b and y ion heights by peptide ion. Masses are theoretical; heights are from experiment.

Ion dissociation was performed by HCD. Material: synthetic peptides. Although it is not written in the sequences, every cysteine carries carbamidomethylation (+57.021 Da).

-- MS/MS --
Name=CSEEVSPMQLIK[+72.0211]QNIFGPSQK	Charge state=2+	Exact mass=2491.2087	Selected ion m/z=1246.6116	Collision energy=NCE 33
    147.113(229) y1
    459.256(440) y4
    516.278(999) y5
    663.346(712) y6
    776.430(195) y7
    890.473(302) y8
    1018.532(220) y9
    1218.648(505) y10
    1331.732(214) y11
    1444.816(198) y12
    1800.968(198) y15

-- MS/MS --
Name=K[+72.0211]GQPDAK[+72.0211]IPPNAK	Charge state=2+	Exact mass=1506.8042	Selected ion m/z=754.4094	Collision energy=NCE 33
    147.113(78) y1
    258.145(184) b2
    332.193(21) y3
    386.203(300) b3
    429.246(86) y4
    483.256(32) b4
    526.298(999) y5
    561.811(45) y10^2
    639.382(67) y6
    669.320(25) b6
    839.499(26) y7
    869.436(33) b7
    910.536(54) y8
    982.520(40) b8
    1122.615(245) y10

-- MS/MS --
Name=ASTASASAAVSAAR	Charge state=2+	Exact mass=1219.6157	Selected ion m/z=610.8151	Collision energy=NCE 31
    159.076(135) b2
    175.119(245) y1
    246.156(45) y2
    260.124(214) b3
    317.193(54) y3
    331.161(61) b4
    366.704(3) y8^2
    404.225(250) y4
    418.193(60) b5
    445.738(3) y10^2
    481.257(6) y11^2
    489.230(25) b6
    503.294(280) y5
    531.781(5) y12^2
    574.331(515) y6
    576.262(43) b7
    645.368(427) y7
    647.299(9) b8
    718.337(2) b9
    732.400(989) y8
    803.437(655) y9
    890.469(999) y10
    904.437(1) b11
    961.506(297) y11
    1062.554(86) y12
    1149.586(1) y13

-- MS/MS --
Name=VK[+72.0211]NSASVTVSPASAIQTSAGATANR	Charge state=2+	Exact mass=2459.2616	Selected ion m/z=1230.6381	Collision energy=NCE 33
    300.192(342) b2
    414.235(157) b3
    501.267(123) b4
    589.305(167) y6
    976.481(152) y10
    1415.724(882) y15
    1502.756(999) y16
    1601.824(171) y17
    1702.872(390) y18
    1801.940(135) y19

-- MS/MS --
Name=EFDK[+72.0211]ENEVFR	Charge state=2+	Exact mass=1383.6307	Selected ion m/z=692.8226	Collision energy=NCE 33
    175.119(589) y1
    277.118(445) b2
    322.187(371) y2
    392.145(890) b3
    421.256(220) y3
    550.298(174) y4
    664.341(552) y5
    793.384(999) y6
    993.500(461) y7
    1108.527(719) y8